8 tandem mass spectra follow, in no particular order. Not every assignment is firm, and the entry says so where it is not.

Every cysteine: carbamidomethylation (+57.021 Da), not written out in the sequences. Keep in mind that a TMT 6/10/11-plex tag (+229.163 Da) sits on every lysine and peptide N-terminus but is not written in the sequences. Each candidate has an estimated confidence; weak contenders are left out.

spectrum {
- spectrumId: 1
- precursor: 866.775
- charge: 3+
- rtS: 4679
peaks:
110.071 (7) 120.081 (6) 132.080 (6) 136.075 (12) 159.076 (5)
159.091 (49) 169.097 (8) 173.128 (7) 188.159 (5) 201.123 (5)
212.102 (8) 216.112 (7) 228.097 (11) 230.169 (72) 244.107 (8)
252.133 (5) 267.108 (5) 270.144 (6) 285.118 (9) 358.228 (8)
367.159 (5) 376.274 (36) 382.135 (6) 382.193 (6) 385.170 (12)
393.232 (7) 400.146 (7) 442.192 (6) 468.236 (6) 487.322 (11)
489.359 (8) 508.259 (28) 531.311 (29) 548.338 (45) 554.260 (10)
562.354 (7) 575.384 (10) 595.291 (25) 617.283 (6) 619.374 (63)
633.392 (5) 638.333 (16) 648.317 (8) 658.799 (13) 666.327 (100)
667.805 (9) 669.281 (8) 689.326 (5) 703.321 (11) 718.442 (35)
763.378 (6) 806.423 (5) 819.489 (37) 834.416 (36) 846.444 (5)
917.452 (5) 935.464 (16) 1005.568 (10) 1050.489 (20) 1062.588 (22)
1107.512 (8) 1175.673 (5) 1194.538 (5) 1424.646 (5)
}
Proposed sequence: YDSAPATDGSGTALGWTVGWK (leaning)
Ions assigned:
y1 +K: 376.274
y2 +W: 562.354
y3 +G: 619.374
y4 +V: 718.442
y5 +T: 819.489
y6 +W: 1005.568
y7 +G: 1062.588
y8 +L: 1175.673
b1 +Y: 393.232
b2 +D: 508.259
b3 +S: 595.291
b4 +A: 666.327
b5 +P: 763.378
b6 +A: 834.416
b7 +T: 935.464
b8 +D: 1050.489
b9 +G: 1107.512
b10 +S: 1194.538
b4-H2O: 648.317
b7-H2O: 917.452
a4: 638.333
a6: 806.423
int(SA): 159.076
int(AP): 169.097
int(TV-CO): 173.128
int(TV): 201.123
int(GW-CO): 216.112
int(GW): 244.107
int(PAT-H2O): 252.133
int(PAT): 270.144
int(PATD): 385.170
int(PATDG): 442.192
imm Y: 136.075
imm W: 159.091
intact tag: 230.169

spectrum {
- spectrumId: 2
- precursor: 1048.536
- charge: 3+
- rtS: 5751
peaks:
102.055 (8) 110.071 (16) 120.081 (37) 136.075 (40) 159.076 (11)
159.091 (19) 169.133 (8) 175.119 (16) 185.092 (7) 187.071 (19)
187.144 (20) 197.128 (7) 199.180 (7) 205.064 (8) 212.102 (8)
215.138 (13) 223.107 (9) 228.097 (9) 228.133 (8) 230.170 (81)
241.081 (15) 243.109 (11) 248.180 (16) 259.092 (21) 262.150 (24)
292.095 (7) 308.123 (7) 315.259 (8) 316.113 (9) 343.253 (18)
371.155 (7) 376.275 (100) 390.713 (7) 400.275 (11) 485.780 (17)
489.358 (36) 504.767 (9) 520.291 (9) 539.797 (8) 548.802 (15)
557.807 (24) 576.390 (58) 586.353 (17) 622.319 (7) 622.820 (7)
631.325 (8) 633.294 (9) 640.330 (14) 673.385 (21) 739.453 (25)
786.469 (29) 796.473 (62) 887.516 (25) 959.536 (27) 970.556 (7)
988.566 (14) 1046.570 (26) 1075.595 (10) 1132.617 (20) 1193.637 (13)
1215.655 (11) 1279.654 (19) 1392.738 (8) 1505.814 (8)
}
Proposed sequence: IGWSLTTSGM[Oxidation]LLGEEEFSYGYSLK selected as M+1 (confident)
PTMs: oxidation on M10; Bonds covered: 20 of 23
Ions assigned:
y1 +K: 376.275
y2 +L: 489.358
y3 +S: 576.390
y4 +Y: 739.453
y5 +G: 796.473
y6 +Y: 959.536
y7 +S: 1046.570
y8 +F: 1193.637
b1 +I: 343.253
b2 +G: 400.275
b3 +W: 586.353
b4 +S: 673.385
b5 +L: 786.469
b6 +T: 887.516
b7 +T: 988.566
b8 +S: 1075.595
b9 +G: 1132.617
b10 +M[Oxidation]: 1279.654
b11 +L: 1392.738
b12 +L: 1505.814
b7-H2O: 970.556
b10-CH4SO: 1215.655
a1: 315.259
int(GE-CO): 159.076
int(GE): 187.071
int(LT-CO): 187.144
int(LT-H2O): 197.128
int(GM[Oxidation]): 205.064
int(LT): 215.138
int(EE-H2O): 241.081
int(EE): 259.092
int(SGM[Oxidation]): 292.095
int(SYG): 308.123
int(GEE): 316.113
imm E: 102.055
imm F: 120.081
imm Y: 136.075
imm W: 159.091
intact tag: 230.170

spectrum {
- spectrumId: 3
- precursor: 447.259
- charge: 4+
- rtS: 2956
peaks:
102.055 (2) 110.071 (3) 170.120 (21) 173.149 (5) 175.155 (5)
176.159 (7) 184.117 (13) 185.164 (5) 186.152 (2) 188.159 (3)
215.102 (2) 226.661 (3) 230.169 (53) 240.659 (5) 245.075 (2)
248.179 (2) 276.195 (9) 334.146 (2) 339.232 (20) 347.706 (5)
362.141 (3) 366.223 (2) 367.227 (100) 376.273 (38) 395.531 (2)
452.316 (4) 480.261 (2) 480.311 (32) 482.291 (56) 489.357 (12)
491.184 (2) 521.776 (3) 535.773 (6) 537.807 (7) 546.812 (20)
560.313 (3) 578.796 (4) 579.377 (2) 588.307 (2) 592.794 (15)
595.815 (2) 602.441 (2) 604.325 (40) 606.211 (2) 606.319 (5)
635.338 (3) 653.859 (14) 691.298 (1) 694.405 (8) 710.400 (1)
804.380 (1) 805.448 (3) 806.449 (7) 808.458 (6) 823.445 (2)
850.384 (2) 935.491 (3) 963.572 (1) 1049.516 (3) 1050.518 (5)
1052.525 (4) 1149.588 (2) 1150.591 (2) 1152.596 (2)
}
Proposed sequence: no confident match

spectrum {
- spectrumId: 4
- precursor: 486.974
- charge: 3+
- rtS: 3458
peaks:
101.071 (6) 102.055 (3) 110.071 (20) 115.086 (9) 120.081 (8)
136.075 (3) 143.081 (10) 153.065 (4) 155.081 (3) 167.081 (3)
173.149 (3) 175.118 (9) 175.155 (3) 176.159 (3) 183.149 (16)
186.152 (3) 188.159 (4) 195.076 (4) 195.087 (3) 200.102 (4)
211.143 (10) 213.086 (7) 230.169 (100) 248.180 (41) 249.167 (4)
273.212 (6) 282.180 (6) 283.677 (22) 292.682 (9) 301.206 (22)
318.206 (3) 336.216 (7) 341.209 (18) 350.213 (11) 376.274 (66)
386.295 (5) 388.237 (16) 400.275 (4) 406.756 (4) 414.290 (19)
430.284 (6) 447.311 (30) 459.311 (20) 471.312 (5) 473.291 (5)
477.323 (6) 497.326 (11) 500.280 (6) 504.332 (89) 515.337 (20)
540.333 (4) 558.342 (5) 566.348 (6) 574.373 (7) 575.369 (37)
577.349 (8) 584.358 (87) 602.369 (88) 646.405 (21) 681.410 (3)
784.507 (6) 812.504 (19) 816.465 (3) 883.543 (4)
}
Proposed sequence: AITSPLAAGAK selected as M+1 (confident)
PTMs: only the fixed ones; Bonds covered: 9 of 10
Ions assigned:
y1 +K: 376.274
y2 +A: 447.311
y3 +G: 504.332
y4 +A: 575.369
y5 +A: 646.405
b1 +A: 301.206
b2 +I: 414.290
b3 +T: 515.337
b4 +S: 602.369
b6 +PL: 812.504
b7 +A: 883.543
y2-NH3: 430.284
y4-NH3: 558.342
b3-H2O: 497.326
b4-H2O: 584.358
b5-H2O: 681.410
a1: 273.212
a2: 386.295
a4: 574.373
a6: 784.507
int(AA-CO): 115.086
int(AA): 143.081
int(PL-CO): 183.149
int(AAG): 200.102
int(PL): 211.143
int(PLA): 282.180
intact tag: 230.169

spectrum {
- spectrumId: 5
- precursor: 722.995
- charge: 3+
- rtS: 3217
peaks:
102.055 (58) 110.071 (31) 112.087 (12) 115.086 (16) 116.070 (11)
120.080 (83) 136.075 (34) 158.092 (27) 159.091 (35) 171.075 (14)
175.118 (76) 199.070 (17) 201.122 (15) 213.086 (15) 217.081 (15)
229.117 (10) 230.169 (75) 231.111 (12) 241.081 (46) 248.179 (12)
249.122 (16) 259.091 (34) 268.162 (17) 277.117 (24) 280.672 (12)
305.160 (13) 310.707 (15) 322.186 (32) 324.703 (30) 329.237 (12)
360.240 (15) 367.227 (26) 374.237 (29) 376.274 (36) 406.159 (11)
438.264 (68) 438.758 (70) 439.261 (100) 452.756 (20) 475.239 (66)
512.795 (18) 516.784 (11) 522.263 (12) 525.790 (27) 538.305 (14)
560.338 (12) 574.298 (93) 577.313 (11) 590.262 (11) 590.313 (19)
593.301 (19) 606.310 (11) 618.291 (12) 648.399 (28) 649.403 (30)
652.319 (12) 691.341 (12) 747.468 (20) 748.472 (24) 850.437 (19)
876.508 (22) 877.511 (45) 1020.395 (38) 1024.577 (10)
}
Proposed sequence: IFREEQN[Deamidated]GEDEDGGWR (leaning)
Ions assigned:
y1 +R: 175.118
y4 +GGW: 475.239
y5 +D: 590.262
y9: 1020.395
b5++: 452.756
b6++ +Q: 516.784
b7++ +N[Deamidated]: 574.298
y1-NH3: 158.092
imm E: 102.055
imm R-NH3: 112.087
imm F: 120.080
imm W: 159.091
intact tag: 230.169

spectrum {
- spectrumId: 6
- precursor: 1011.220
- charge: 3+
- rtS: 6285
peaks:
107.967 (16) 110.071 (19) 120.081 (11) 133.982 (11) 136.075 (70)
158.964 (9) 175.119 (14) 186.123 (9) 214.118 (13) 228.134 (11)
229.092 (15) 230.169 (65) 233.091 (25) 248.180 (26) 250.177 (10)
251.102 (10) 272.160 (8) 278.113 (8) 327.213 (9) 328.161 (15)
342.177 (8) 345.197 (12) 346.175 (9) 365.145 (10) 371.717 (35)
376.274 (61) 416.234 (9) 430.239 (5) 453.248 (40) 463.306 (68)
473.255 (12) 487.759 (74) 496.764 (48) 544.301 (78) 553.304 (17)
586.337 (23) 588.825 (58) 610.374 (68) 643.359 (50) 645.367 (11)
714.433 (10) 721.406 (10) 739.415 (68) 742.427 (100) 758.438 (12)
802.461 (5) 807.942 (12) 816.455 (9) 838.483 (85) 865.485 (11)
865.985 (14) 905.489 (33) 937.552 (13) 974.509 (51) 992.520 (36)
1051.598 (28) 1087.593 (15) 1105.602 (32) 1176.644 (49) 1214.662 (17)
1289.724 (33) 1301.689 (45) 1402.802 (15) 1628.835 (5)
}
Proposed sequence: DAGLGVYSLALLNNVSYNVVEFSK selected as M+1 (fairly confident)
PTMs: only the fixed ones; Bonds covered: 21 of 23
Ions assigned:
y1 +K: 376.274
y2 +S: 463.306
y3 +F: 610.374
y4 +E: 739.415
y5 +V: 838.483
y6 +V: 937.552
y7 +N: 1051.598
y8 +Y: 1214.662
y9 +S: 1301.689
y12 +NNV: 1628.835
b1 +D: 345.197
b2 +A: 416.234
b3 +G: 473.255
b4 +L: 586.337
b5 +G: 643.359
b6 +V: 742.427
b7 +Y: 905.489
b8 +S: 992.520
b9 +L: 1105.602
b10 +A: 1176.644
b11 +L: 1289.724
b12 +L: 1402.802
y4-H2O: 721.406
b8-H2O: 974.509
b9-H2O: 1087.593
a6: 714.433
int(NV-CO): 186.123
int(NV): 214.118
int(LN): 228.134
int(NN): 229.092
int(YS-H2O): 233.091
int(YS): 251.102
int(SLA): 272.160
int(YN): 278.113
int(NNV): 328.161
int(LNN): 342.177
int(SYN): 365.145
imm F: 120.081
imm Y: 136.075
intact tag: 230.169

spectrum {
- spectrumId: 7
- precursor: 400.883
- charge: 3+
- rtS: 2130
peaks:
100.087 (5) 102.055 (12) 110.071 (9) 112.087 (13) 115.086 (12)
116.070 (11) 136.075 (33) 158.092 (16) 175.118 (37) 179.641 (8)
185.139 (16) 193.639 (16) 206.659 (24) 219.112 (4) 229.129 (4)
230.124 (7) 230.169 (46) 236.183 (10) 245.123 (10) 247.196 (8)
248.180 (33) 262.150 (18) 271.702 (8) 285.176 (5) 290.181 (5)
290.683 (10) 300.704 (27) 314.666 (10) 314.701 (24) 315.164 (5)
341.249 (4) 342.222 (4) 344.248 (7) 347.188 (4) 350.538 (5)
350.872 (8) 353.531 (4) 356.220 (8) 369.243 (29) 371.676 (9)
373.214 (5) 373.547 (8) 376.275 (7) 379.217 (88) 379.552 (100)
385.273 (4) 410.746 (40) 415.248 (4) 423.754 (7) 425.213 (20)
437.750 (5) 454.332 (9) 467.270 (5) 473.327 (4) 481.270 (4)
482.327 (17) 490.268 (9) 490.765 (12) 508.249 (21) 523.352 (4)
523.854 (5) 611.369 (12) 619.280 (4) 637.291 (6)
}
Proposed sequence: RLEM[Oxidation]YSR selected as M+1 (confident)
PTMs: oxidation on M4; Bonds covered: 5 of 6
Ions assigned:
y1 +R: 175.118
y2 +S: 262.150
y3 +Y: 425.213
b1++ +R: 193.639
b3++ +LE: 314.701
y1-NH3: 158.092
y2-NH3: 245.123
y4-CH4SO: 508.249
y5-CH4SO: 637.291
b2-NH3: 482.327
b3-NH3: 611.369
b4-H2O++: 379.217
imm E: 102.055
imm R-NH3: 112.087
imm Y: 136.075
intact tag: 230.169

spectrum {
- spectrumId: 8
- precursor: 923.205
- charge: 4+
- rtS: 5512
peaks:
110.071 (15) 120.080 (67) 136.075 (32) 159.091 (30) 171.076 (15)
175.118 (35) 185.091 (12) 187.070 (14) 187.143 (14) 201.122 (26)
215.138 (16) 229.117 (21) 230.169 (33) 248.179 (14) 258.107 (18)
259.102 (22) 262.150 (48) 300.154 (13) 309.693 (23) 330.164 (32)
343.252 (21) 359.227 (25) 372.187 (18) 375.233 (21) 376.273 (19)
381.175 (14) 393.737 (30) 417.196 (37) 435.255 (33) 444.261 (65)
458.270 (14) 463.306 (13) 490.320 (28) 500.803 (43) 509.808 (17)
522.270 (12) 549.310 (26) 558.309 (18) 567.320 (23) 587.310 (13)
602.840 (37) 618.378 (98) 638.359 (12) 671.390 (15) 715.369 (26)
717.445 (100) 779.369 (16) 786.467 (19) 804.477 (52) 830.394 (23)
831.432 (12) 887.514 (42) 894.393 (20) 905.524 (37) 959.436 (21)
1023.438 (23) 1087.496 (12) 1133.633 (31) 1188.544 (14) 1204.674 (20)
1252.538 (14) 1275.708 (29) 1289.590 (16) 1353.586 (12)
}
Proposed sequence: LFQVSTLDAALSGNLSGVEGFTTQEDQEM[Oxidation]LSR selected as M+1 (leaning); alternatively LFQVSTLDAALSGN[Deamidated]LSGVEGFTTQEDQEM[Oxidation]LSR (doubtful)
Deamidation and a 13C precursor both add about 1 Da.
Ions assigned, assuming the first:
y1 +R: 175.118
y2 +S: 262.150
y3 +L: 375.233
y4 +M[Oxidation]: 522.270
y6 +QE: 779.369
y7 +D: 894.393
y8 +E: 1023.438
y10 +TQ: 1252.538
y11 +T: 1353.586
b1 +L: 343.252
b2 +F: 490.320
b3 +Q: 618.378
b4 +V: 717.445
b5 +S: 804.477
b6 +T: 905.524
b8 +LD: 1133.633
b9 +A: 1204.674
b10 +A: 1275.708
y4-CH4SO: 458.270
y5-CH4SO: 587.310
y6-CH4SO: 715.369
y7-CH4SO: 830.394
y8-CH4SO: 959.436
y9-CH4SO: 1087.496
y10-CH4SO: 1188.544
y11-CH4SO: 1289.590
b5-H2O: 786.467
b6-H2O: 887.514
int(DA): 187.070
int(TL-CO): 187.143
int(LS): 201.122
int(TL): 215.138
int(LD): 229.117
int(QE): 258.107
int(SGN): 259.102
int(LDA): 300.154
int(TLD): 330.164
int(LSGN): 372.187
int(STLD): 417.196
imm F: 120.080
intact tag: 230.169

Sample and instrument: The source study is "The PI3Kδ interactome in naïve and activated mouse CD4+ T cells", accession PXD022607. The biological source of the sample is Mus musculus. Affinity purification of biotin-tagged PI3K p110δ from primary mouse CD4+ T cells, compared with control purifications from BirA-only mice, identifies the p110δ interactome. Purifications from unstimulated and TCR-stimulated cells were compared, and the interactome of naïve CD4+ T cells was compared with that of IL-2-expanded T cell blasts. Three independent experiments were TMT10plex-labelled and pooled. Sample conditions: material: CD4+ T cell blasts; extract: streptavidin affinity purification; mixed: p110δ-AviTag vs control pull-down, unstimulated vs TCR-stimulated. The digest was prepared with trypsin. Acquired on Q Exactive Plus with HCD.